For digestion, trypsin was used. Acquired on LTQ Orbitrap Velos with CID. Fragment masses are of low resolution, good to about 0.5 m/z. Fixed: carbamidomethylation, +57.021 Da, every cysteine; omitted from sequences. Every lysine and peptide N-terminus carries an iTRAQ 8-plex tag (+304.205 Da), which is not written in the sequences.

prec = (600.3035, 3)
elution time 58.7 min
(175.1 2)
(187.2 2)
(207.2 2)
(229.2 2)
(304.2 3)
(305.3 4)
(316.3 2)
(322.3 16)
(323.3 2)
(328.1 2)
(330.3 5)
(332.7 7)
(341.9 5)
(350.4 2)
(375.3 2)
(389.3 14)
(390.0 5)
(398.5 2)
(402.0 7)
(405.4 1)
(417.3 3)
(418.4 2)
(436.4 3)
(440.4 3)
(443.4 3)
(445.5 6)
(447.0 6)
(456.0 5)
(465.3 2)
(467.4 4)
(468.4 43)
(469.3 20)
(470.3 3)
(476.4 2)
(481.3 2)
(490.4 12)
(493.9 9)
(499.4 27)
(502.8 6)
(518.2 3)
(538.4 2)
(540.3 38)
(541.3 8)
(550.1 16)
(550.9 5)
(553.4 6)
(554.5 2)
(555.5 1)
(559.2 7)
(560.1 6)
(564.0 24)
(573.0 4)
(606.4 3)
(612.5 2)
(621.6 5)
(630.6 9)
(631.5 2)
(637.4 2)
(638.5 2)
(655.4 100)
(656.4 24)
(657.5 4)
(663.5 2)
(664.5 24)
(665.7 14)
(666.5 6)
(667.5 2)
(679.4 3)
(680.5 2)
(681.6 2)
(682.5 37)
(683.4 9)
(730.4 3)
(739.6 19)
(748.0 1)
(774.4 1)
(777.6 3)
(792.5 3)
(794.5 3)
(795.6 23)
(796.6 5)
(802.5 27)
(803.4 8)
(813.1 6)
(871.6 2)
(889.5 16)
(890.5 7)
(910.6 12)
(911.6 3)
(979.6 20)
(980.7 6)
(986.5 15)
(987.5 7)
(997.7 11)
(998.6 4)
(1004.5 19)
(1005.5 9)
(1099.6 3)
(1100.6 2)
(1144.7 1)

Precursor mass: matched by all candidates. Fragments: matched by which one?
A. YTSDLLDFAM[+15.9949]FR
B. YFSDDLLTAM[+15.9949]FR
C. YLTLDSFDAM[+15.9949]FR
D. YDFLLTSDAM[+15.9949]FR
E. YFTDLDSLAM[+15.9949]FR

YLTLDSFDAM[+15.9949]FR, choice C.

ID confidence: 0.99
Fragment assignments: {"322.3": "y2", "469.3": "y3", "540.3": "y4", "655.4": "y5", "802.5": "y6", "402.0": "y6^2", "889.5": "y7", "445.5": "y7^2", "1004.5": "y8", "502.8": "y8^2", "468.4": "b1", "682.5": "b3", "795.6": "b4", "910.6": "b5", "997.7": "b6", "499.4": "b6^2", "1144.7": "b7", "573.0": "b7^2", "630.6": "b8^2", "739.6": "b10^2", "637.4": "y5-H2O", "986.5": "y8-H2O", "493.9": "y8-H2O^2", "1099.6": "y9-H2O", "664.5": "b3-H2O", "777.6": "b4-H2O", "979.6": "b6-H2O", "490.4": "b6-H2O^2", "564.0": "b7-H2O^2", "440.4": "a1", "553.4": "a2", "470.3": "y3 M+1", "541.3": "y4 M+1", "656.4": "y5 M+1", "683.4": "b3 M+1", "796.6": "b4 M+1", "803.4": "y6 M+1", "890.5": "y7 M+1", "911.6": "b5 M+1", "980.7": "b6-H2O M+1", "998.6": "b6 M+1", "1005.5": "y8 M+1", "1100.6": "y9-H2O M+1"}